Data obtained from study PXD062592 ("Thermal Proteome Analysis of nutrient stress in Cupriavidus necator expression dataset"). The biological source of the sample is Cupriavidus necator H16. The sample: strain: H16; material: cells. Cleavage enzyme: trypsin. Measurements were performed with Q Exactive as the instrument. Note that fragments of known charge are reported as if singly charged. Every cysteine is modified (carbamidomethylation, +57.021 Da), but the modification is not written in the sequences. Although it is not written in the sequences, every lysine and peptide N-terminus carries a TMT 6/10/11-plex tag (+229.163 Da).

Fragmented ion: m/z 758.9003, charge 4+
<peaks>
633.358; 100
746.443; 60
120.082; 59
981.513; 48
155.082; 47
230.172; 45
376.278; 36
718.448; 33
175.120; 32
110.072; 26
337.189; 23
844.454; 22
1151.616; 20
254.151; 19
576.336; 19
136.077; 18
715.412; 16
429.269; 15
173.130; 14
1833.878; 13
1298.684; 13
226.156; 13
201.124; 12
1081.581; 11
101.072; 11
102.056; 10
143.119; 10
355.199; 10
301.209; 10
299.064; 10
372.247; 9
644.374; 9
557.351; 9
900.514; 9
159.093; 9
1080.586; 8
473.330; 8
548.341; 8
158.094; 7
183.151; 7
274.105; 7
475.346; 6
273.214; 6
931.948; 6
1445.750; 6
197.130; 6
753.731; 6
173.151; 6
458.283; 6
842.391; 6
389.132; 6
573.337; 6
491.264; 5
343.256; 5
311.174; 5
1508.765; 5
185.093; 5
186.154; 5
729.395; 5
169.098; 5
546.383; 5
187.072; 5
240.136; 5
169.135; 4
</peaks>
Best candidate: AAGFGIPGVTVDGTDFFAVHEAAGEVIR
Posterior probability: 99%
Theoretical neutral mass: 3031.5606 Da
Intensity explained: 75%
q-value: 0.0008
Protein match: Acetoin:2,6-dichlorophenolindophenol oxidoreductase subunit alpha (acoA, P27745)
Protein positions: 206-233
Organism: Cupriavidus necator
Residues the ladder does not order: P7-G8, V9-V11, D12-D15, G24-I27
Annotated peaks: {"102.056": "imm(E)", "110.072": "imm(H)", "120.082": "imm(F)", "155.082": "PG internal", "158.094": "y1-NH3", "173.130": "VT-CO internal", "175.120": "y1", "187.072": "GE internal", "201.124": "VT internal", "230.172": "cleaved tag", "254.151": "PGV internal", "273.214": "a1", "274.105": "DGT internal", "301.209": "b1", "355.199": "PGVT internal", "372.247": "b2", "389.132": "DGTD internal", "429.269": "b3", "491.264": "y9++", "548.341": "a4", "573.337": "y5", "576.336": "b4", "633.358": "b5", "644.374": "y6", "715.412": "y7", "718.448": "a6", "746.443": "b6", "844.454": "y8", "900.514": "b8", "981.513": "y9", "1080.586": "y10", "1081.581": "y10 iso1", "1151.616": "y11", "1298.684": "y12", "1445.750": "y13", "1833.878": "y17"}